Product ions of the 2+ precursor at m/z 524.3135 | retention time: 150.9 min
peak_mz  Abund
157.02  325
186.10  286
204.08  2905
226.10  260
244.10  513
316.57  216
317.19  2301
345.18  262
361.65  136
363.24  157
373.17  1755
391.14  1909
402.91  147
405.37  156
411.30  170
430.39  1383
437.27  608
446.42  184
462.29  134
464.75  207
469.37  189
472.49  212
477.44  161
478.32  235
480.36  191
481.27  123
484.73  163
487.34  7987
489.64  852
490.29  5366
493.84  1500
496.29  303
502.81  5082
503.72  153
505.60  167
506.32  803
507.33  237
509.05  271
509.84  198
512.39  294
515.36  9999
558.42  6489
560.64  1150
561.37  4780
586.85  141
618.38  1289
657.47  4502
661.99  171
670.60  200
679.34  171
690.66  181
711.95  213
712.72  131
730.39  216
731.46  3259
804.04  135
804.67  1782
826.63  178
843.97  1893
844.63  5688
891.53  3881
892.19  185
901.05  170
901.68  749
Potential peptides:
1) (+43.01)-LSFVAGLIGK, 90%
Mods: carbamylation on the N-terminus | Formula: C49H82N12O13 | Calculated mass: 1046.6124 Da | Error: +0.0 ppm | Cleavages seen: 9 of 9 | Measured neutral mass: 1046.612 Da | Order not fixed by the main ion series: none
Peak labels:
* 157.02 = b1
* 186.10 = y2-H2O
* 204.08 = y2
* 226.10 = b2-H2O
* 244.10 = b2
* 317.19 = y3
* 373.17 = b3-H2O
* 391.14 = b3
* 430.39 = y4
* 437.27 = y9-H2O^2
* 487.34 = y5
* 490.29 = b4
* 515.36 = parent-H2O^2
* 558.42 = y6
* 561.37 = b5
* 618.38 = b6
* 657.47 = y7
* 731.46 = b7
* 804.67 = y8
* 844.63 = b8
* 891.53 = y9
* 901.68 = b9

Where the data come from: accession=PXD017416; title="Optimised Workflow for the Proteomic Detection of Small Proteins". The origin of the sample is Bacillus subtilis subsp. subtilis str. 168. The proteins had been digested by trypsin. Fragmentation = CID. Fragment tolerance: 0.5 m/z.